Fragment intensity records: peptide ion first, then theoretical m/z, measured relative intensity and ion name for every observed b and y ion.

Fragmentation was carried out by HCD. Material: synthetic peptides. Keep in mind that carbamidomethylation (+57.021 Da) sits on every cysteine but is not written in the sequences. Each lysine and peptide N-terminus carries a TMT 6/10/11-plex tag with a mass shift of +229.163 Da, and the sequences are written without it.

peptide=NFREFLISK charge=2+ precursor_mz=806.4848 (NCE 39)
344.213	46	b1
376.276	73	y1
463.308	100	y2
491.282	20	b2
518.792	12	b6^2
561.348	15	y7^2
576.392	50	y3
634.882	19	y8^2
647.383	33	b3
689.476	34	y4
836.544	40	y5
923.494	12	b5
965.587	27	y6
1036.578	21	b6
1149.662	21	b7
1236.694	15	b8

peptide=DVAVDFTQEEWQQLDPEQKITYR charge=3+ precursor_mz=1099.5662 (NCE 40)
175.119	13	y1
338.182	5	y2
345.197	44	b1
439.230	9	y3
444.266	25	b2
455.290	3	y5^2
515.303	44	b3
519.319	12	y6^2
552.314	6	y4
583.840	2	y7^2
614.371	32	b4
632.367	100	y8^2
689.880	3	y9^2
729.398	76	b5
746.422	1	y10^2
810.451	1	y11^2
874.481	2	y12^2
876.466	22	b6
909.572	4	y5
967.520	2	y13^2
977.514	13	b7
1032.042	1	y14^2
1037.630	6	y6
1105.573	13	b8
1166.673	1	y7
1234.615	9	b9
1263.726	51	y8
1363.658	11	b10
1378.753	5	y9
1491.837	3	y10
1619.895	2	y11

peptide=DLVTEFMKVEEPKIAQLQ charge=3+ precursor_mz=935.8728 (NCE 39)
147.076	18	y1
260.160	11	y2
345.197	100	b1
458.281	66	b2
557.350	52	b3
658.397	20	b4
711.907	32	b8^2
761.441	20	b9^2
787.440	41	b5
825.962	26	b10^2
890.484	24	b11^2
934.508	26	b6
939.010	3	b12^2
1010.089	4	y13^2
1026.651	29	y7
1065.549	14	b7
1117.639	4	b13^2
1155.693	5	y8
1174.669	3	y16^2
1284.736	4	y9
1422.807	4	b8
1650.918	3	b10
1779.960	4	b11